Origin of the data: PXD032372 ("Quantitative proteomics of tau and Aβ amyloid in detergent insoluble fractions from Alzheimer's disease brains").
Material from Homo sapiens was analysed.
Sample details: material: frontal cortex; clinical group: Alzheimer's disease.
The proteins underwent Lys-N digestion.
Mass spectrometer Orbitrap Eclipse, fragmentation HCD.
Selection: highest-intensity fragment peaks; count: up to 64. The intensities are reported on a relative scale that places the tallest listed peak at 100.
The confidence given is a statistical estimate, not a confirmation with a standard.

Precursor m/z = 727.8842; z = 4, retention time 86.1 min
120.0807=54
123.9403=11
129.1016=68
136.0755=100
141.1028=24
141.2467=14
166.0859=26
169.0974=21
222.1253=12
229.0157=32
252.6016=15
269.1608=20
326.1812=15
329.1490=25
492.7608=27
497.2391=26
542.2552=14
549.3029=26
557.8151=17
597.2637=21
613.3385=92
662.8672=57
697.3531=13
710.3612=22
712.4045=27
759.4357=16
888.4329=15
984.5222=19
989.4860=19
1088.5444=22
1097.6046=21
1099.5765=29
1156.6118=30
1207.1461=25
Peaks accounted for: none
Interpretation: no peptide assigned